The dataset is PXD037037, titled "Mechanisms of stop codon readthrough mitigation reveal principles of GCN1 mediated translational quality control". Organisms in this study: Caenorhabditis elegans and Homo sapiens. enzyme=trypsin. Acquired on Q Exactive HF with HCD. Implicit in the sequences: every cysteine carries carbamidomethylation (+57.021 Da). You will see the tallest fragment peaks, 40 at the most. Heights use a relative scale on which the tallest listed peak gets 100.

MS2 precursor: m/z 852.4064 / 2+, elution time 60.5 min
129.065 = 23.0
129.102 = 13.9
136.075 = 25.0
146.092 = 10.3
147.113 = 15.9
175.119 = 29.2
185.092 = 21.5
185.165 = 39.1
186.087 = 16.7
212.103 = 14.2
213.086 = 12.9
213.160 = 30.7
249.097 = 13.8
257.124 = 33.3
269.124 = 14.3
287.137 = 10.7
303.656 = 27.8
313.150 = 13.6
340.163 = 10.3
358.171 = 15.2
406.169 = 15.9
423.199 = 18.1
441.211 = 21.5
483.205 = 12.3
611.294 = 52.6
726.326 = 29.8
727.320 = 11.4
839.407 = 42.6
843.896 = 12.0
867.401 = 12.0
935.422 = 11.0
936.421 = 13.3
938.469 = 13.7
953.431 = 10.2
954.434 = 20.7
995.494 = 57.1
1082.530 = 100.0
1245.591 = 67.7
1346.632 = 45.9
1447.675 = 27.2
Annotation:
1082.530 → y9
1245.591 → y10
995.494 → y8
611.294 → y4
1346.632 → y11
839.407 → y6
185.165 → internal VI-28
257.124 → b3
213.160 → internal VI
726.326 → y5
1447.675 → y12
136.075 → Y immonium
129.065 → b2
441.211 → b5-18
186.087 → internal GQ
147.113 → y1
358.171 → b4
129.102 → y1-18
938.469 → y7
843.896 → prec-17^2
340.163 → b4-18
Plausible peptides: {"AGQTTYSGVIDCFR(+0.98)K": "probable"}
Modifications: citrullination on R14
Elemental formula: C73H114N20O25S
Monoisotopic mass: 1702.7985 Da
Mass error: -0.1 ppm
Cleavages seen: 11 of 14
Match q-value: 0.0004
Precursor neutral mass: 1702.798 Da